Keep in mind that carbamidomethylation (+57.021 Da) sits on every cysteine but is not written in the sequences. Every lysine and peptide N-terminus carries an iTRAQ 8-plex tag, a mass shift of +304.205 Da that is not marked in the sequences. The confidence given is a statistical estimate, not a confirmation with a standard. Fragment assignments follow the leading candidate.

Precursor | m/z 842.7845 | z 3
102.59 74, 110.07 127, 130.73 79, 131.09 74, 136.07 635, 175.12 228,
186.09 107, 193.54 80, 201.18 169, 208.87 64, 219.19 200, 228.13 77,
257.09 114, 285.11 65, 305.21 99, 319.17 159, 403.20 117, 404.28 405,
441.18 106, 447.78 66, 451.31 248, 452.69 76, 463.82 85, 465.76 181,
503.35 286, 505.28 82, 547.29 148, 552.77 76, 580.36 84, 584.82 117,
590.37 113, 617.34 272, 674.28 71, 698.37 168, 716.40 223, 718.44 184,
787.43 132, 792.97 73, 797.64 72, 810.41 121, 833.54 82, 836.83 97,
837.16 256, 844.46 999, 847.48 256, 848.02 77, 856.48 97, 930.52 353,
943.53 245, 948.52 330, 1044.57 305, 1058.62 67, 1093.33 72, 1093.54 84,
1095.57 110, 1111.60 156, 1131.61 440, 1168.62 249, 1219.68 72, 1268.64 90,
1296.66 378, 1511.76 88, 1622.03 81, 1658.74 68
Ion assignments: y1+ = 175.12, y3+ = 319.17, y6+ = 617.34, y7+ = 716.40, y9+ = 844.46, y10+ = 943.53, y11+ = 1044.57, y12+ = 1131.61, b1+ = 404.28, b2+ = 503.35, b3+ = 590.37, b4+ = 718.44, b5+ = 847.48, b6+ = 948.52, b7+ = 1111.60, b8+ = 1168.62, b9+ = 1296.66, b6-H2O+ = 930.52, internal QV = 228.13, Y immonium = 136.07, cleaved tag = 305.21
Putative IDs: {"VVSQETYGQVSTVGAVAQVGSR": 0.99}
PTMs: only the fixed ones; Formula: C101[13C]7H180N31[15N]O37; Calculated mass: 2525.3392 Da; Precursor error: -3.0 ppm; Explained intensity: 59%; Backbone bonds with an ion: 17 of 21; Observed mass: 2525.332 Da

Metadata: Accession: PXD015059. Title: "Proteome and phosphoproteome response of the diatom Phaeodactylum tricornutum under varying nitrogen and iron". Origin (species): Phaeodactylum tricornutum. Cleaved with trypsin. The instrument was LTQ Orbitrap Velos.